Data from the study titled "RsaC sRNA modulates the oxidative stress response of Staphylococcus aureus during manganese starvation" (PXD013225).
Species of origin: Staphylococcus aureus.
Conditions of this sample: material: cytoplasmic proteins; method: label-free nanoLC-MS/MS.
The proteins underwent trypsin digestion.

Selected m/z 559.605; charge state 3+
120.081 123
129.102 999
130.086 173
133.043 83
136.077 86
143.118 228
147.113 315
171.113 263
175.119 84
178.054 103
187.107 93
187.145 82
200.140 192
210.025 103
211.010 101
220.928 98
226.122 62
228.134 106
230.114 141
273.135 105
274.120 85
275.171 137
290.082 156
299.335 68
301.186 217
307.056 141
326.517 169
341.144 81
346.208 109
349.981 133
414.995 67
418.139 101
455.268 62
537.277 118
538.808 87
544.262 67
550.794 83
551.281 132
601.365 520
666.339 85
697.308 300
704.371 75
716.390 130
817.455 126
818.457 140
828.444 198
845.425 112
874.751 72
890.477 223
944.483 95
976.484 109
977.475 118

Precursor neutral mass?
1675.793 Da, obtained as 3 × (m/z − 1.00728).

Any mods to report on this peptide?
Yes. The peptide carries the following: carbamidomethylation on C4.

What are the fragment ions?
147.11 [y1 +K]; 601.37 [y5]; 301.19 [y5++]; 716.39 [y6 +D]; 845.43 [y7 +E]; 976.48 [y8 +M]; 697.31 [y11++ +C[+57.0215]EQ]; 171.11 [b2 +VA]; 129.10 [y1-H2O]; 130.09 [y1-NH3]; 544.26 [y9-NH3++]; 143.12 [a2]; 418.14 [internal-C[+57.0215]EQ]; 133.04 [imm(C(cam))]

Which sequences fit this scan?
1) VAIC[+57.0215]EQMEDPKQTK, probability 0.99

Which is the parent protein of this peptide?
DNA mismatch repair protein MutS (mutS, P0C1S1), residues 84 to 97 (shared; other genes: 4).

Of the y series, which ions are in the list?
y1, y5, y6, y7, y8 and y11.